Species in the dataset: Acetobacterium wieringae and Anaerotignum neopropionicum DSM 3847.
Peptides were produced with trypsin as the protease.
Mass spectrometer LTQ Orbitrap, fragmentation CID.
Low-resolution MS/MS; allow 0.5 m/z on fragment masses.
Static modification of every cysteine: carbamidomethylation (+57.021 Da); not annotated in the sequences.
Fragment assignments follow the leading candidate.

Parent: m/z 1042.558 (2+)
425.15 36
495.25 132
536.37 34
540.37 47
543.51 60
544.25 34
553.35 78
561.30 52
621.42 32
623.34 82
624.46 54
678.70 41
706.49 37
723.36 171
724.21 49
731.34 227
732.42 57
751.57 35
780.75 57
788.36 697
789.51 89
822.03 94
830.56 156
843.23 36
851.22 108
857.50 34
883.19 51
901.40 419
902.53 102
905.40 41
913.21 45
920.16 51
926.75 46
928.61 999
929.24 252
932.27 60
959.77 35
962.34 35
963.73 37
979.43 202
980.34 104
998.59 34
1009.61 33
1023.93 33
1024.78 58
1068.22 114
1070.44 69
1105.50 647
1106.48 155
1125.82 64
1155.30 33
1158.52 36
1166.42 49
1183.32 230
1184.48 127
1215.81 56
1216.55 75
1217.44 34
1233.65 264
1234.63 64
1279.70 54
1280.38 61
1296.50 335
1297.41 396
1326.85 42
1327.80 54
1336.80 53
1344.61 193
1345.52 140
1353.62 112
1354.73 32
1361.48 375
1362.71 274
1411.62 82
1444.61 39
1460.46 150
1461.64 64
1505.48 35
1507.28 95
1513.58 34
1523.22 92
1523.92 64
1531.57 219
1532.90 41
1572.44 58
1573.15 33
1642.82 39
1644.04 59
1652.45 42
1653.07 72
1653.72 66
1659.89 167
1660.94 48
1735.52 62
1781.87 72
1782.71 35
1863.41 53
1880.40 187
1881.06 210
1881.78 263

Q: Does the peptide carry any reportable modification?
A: No, none to report.

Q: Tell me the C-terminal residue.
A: Residue: lysine (K).

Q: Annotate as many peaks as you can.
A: b_4+ = 425.15, b_5-NH3+ = 536.37, y_5+ = 561.30, b_7+ = 723.36, b_7+ 13C = 724.21, y_7+ = 731.34, y_7+ 13C = 732.42, y_8+ = 788.36, y_8+ 13C = 789.51, y_16++ = 830.56, b_8+ = 851.22, y_9+ = 901.40, y_9+ 13C = 902.53, y_18++ = 928.61, b_9-NH3+ = 962.34, b_9+ = 979.43, b_9+ 13C = 980.34, y_11+ = 1105.50, y_11+ 13C = 1106.48, b_11-NH3+ = 1166.42, b_11+ = 1183.32, b_11+ 13C = 1184.48, y_12-NH3+ = 1216.55, y_12-NH3+ 13C = 1217.44, y_12+ = 1233.65, y_12+ 13C = 1234.63, b_12-NH3+ = 1279.70, b_12+ = 1296.50, y_13-NH3+ = 1344.61, y_13-NH3+ 13C = 1345.52, b_13+ = 1353.62, b_13+ 13C = 1354.73, y_13+ = 1361.48, y_14+ = 1460.46, y_14+ 13C = 1461.64, b_15+ = 1523.92, y_15+ = 1531.57, y_16-NH3+ = 1642.82, y_16+ = 1659.89, y_16+ 13C = 1660.94, b_17+ = 1781.87, b_17+ 13C = 1782.71, b_18+ = 1881.06

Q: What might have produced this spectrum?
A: IDPVQAVQQGFIGGIEEVGK
Confidence: almost certain, 99%
Could also be: nothing close

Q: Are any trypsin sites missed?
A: Missed sites: 0.